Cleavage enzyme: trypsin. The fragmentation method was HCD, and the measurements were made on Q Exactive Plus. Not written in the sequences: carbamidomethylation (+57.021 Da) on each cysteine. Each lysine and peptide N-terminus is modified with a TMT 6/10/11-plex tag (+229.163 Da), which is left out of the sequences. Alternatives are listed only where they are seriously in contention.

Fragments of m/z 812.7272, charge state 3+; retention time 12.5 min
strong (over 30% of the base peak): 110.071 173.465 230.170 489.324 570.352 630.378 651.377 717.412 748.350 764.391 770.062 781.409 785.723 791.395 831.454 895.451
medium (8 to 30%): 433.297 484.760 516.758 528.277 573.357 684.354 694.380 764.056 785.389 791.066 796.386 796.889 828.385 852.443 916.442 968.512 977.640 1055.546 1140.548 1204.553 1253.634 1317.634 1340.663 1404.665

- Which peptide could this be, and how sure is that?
  - EM(ox)QGGPASGSGLSHNSGGM(ox)GK, very strong, 99%

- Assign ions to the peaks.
  110.071 -> imm H | 230.170 -> cleaved tag | 433.297 -> y2 | 484.760 -> y8-64(2+) | 516.758 -> y8(2+) | 573.357 -> y4-64 | 630.378 -> y5-64 | 684.354 -> b5-64 | 694.380 -> y5 | 717.412 -> y6-64 | 748.350 -> b5 | 764.391 -> y15-64(2+) | 781.409 -> y6 | 791.395 -> parent-64(3+) | 796.386 -> y15(2+) | 796.889 -> y15(2+) isotope | 828.385 -> b15(2+) | 831.454 -> y7-64 | 852.443 -> b7-64 | 895.451 -> y7 | 916.442 -> b7 | 968.512 -> y8-64 | 1055.546 -> y9-64 | 1140.548 -> b11-64 | 1204.553 -> b11 | 1253.634 -> b12-64 | 1317.634 -> b12 | 1340.663 -> b13-64 | 1404.665 -> b13

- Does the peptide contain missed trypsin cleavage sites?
  Zero.